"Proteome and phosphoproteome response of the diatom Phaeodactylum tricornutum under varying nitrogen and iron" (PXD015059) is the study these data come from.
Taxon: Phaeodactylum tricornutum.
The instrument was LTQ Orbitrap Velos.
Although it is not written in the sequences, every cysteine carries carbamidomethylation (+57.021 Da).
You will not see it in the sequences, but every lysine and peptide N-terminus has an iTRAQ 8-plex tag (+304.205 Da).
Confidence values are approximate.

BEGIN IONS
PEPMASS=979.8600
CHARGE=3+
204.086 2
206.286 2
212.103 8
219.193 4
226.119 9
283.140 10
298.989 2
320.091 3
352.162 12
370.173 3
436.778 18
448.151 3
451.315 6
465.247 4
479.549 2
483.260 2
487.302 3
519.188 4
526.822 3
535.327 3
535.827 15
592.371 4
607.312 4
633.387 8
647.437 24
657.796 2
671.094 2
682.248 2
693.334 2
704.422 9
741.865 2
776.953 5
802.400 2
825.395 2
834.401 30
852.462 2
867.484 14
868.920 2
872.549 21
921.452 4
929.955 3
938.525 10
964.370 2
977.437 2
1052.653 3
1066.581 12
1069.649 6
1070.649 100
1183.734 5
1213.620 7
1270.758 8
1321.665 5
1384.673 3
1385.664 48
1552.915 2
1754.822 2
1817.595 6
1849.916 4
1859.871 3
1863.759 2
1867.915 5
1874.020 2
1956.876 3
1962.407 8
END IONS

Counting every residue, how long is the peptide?
It has 23 residues.

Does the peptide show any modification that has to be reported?
Yes, modified as follows: oxidation on M9.

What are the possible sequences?
1. GGTIAYAQM(+15.99)GDPNASIPTPQPVK [very high]

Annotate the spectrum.
int PN (212.103), int PQ (226.119), int PNA (283.140), int M(+15.99)GD (320.091), int PNAS (370.173), y5(2+) (436.778), int QM(+15.99)GD (448.151), y1 (451.315), int PNASI (483.260), y6(2+) (487.302), y7-H2O(2+) (526.822), y7(2+) (535.827), y8(2+) (592.371), b4 (633.387), y3 (647.437), b5 (704.422), y12(2+) (776.953), b6 (867.484), y5 (872.549), b7 (938.525), b8 (1066.581), y7 (1070.649), y8 (1183.734), b9 (1213.620), y9 (1270.758), b11-CH4SO (1321.665), b11 (1385.664), b15 (1754.822), b16-H2O (1849.916), b16 (1867.915)